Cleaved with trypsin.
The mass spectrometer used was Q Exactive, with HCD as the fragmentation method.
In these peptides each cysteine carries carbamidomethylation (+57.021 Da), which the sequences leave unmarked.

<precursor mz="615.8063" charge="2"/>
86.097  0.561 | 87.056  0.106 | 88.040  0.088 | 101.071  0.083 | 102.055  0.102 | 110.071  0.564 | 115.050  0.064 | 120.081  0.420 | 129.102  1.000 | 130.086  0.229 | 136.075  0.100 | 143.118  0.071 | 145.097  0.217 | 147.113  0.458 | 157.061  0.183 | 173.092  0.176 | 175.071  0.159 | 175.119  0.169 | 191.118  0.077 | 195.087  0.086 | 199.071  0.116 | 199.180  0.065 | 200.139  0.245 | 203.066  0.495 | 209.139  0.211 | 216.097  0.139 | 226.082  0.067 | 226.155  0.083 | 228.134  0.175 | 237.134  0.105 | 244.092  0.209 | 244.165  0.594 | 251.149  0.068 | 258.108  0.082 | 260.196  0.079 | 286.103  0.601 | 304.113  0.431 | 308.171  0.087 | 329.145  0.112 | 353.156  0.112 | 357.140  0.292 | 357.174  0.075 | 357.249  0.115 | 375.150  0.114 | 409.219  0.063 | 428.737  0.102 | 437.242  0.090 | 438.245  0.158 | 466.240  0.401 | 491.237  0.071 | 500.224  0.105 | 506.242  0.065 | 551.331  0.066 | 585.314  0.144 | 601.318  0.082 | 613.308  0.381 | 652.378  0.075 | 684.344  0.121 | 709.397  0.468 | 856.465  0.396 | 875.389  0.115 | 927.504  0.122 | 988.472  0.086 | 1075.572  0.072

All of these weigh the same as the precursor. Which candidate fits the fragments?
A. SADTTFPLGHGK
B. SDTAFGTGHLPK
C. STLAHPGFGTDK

B fits best.

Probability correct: 0.99
Matched peaks: 129.102: y_1-H2O+; 286.103: b_3-H2O+; 244.165: y_2+; 110.071: imm H; 86.097: imm L/I; 203.066: b_2+; 709.397: y_7+; 147.113: y_1+; 304.113: b_3+; 120.081: imm F; 856.465: y_8+; 357.140: b_4-H2O+; 130.086: y_1-NH3+; 145.097: internal TA-CO; 173.092: internal TA; 175.071: a_2+; 216.097: internal GTG; 927.504: y_9+; 357.249: y_3+; 375.150: b_4+; 353.156: internal GTGH; 428.737: y_8++; 88.040: imm D; 308.171: internal GHL; 195.087: internal GH; 226.155: y_2-H2O+; 652.378: y_6+; 251.149: internal HL; 551.331: y_5+; 409.219: internal TGHL